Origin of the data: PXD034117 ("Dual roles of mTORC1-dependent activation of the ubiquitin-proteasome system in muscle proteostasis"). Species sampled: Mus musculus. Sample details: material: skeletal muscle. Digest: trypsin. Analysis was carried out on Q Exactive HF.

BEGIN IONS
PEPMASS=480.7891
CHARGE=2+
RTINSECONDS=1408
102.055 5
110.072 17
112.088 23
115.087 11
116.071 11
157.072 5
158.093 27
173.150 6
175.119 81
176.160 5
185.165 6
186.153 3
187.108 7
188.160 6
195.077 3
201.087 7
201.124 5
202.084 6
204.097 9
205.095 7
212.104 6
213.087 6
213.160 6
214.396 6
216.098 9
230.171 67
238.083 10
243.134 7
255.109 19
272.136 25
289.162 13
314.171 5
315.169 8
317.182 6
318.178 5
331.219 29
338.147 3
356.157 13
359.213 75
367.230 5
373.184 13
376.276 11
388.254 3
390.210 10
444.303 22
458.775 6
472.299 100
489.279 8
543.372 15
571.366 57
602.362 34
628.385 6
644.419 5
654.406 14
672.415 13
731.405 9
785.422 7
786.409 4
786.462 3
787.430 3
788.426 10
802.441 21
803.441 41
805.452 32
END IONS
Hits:
1. (tmt)-ELVGRAS (leaning, 80%)
Neutral mass: 959.564 Da
Ions assigned:
390.21  y4
489.28  y5
602.36  y6
359.21  b1
472.30  b2
571.37  b3
628.39  b4
373.18  y4-NH3
331.22  a1
444.30  a2
543.37  a3
102.06  imm(E)
112.09  imm(R-NH3)
230.17  cleaved tag